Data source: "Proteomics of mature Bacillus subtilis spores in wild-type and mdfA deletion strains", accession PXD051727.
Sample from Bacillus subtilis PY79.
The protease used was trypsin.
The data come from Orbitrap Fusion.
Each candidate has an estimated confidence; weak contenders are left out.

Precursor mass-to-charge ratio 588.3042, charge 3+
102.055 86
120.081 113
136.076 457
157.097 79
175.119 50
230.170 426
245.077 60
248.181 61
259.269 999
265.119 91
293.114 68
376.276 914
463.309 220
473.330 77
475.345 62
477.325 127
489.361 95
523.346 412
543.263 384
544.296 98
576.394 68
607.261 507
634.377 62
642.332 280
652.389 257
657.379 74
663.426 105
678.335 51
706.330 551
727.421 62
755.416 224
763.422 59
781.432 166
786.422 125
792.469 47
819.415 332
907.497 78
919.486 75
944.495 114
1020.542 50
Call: (tmt)-M(ox)DDVIYEEFK(tmt), 99%
Chemical formula: C74[13C]8H125N13[15N]2O25S | Calculated monoisotopic mass: 1761.8901 Da | Mass error: +0.4 ppm | Backbone bonds with an ion: 7 of 9 | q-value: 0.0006 | Measured neutral mass: 1761.891 Da
Ion assignments: 376.276 -> y1; 706.330 -> b4; 607.261 -> b3; 136.076 -> Y immonium; 230.170 -> whole tag; 523.346 -> y2; 543.263 -> b3-CH4SO; 819.415 -> b5; 642.332 -> b4-CH4SO; 652.389 -> y3; 755.416 -> b5-CH4SO; 781.432 -> y4; 944.495 -> y5; 120.081 -> F immonium; 265.119 -> int(YE-CO); 102.055 -> E immonium; 293.114 -> int(YE); 634.377 -> y3-H2O; 763.422 -> y4-H2O; 678.335 -> a4